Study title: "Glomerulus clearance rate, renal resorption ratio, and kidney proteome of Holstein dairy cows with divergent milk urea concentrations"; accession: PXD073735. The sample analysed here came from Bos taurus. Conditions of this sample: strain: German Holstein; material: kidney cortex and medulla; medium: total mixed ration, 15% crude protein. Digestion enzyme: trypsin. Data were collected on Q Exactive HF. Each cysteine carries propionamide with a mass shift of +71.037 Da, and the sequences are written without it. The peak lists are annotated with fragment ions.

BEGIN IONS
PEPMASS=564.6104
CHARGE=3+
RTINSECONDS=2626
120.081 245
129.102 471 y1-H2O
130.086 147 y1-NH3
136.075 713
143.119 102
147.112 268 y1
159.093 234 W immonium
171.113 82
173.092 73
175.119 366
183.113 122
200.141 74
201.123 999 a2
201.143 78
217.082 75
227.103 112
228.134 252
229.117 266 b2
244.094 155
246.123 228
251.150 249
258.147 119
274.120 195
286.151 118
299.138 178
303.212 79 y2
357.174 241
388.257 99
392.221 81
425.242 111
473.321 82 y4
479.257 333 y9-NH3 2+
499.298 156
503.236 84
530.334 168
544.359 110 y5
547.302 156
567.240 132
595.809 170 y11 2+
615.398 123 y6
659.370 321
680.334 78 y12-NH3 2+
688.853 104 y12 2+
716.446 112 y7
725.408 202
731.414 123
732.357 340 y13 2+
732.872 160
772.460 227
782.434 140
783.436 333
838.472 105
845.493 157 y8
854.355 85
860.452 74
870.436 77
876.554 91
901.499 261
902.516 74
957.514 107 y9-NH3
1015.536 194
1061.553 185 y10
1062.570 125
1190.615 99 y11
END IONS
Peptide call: DLSWESEETAAAVRK (99%)
Mods: none | Formula: C72H114N20O27 | Calculated monoisotopic mass: 1690.8162 Da | Intensity explained: 38% | Backbone bonds with an ion: 11 of 14 | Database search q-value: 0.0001 | From protein: Solute carrier family 13 (Sodium-dependent dicarboxylate transporter), member 3 (SLC13A3, A1A4I3) | Protein positions: 171-185 | Measured neutral mass: 1690.809 Da
Apparently also in the isolation window: INELEAALQK (2+), giving 228.134 (b2), 388.257 (y3), 530.334 (y5), 659.370 (y6), 772.460 (y7), 901.499 (y8)